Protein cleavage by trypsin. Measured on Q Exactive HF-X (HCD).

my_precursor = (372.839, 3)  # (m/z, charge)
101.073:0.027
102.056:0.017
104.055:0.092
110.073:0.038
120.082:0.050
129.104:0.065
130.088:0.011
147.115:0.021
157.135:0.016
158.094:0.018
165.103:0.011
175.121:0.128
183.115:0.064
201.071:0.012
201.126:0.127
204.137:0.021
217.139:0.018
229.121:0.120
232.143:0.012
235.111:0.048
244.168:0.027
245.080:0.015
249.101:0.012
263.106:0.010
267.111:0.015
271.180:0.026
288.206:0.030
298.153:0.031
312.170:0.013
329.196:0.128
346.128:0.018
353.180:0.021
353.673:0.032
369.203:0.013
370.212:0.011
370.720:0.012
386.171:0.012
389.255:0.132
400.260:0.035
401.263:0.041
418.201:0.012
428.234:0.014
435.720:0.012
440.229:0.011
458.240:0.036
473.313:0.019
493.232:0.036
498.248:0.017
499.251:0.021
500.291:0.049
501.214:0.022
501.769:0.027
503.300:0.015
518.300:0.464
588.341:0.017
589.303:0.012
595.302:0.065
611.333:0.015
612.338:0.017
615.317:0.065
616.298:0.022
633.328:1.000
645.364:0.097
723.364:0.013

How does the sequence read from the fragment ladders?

Precursor (3+) at m/z 372.839: neutral mass 1115.495 Da.

The y-ion series, read from the C-terminus, with a start of 19.018 (water plus a proton):
y1 175.121: +156.103 = R
y2 232.143: +57.022 = G
y3 329.196: +97.053 = P
y4 458.240: +129.044 = E
y5 595.302: +137.062 = H
y6 723.364: +128.062 = Q
Beyond the last y ion, up to the whole peptide (MH+): 393.14 = an unread stretch

Combined: [393.14]QHEPGR. These steps give only the mass of each gap.

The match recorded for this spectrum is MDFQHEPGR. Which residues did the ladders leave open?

393.14 = MDF (calculated 393.136)
Whole peptide: calculated 1115.482 Da, measured 1115.495.

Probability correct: 0.99
Peak annotations: imm. Q = 101.073 | imm. E = 102.056 | imm. M = 104.055 | imm. H = 110.073 | imm. F = 120.082 | y1-NH3 = 158.094 | y3 2+ = 165.103 | y1 = 175.121 | y2 = 232.143 | y5 2+ = 298.153 | y3-NH3 = 312.170 | y3 = 329.196 | y6-H2O 2+ = 353.180 | y6-NH3 2+ = 353.673 | y7 2+ = 435.720 | y4-H2O = 440.229 | y4 = 458.240 | y8 2+ = 493.232 | y5 = 595.302 | y6 = 723.364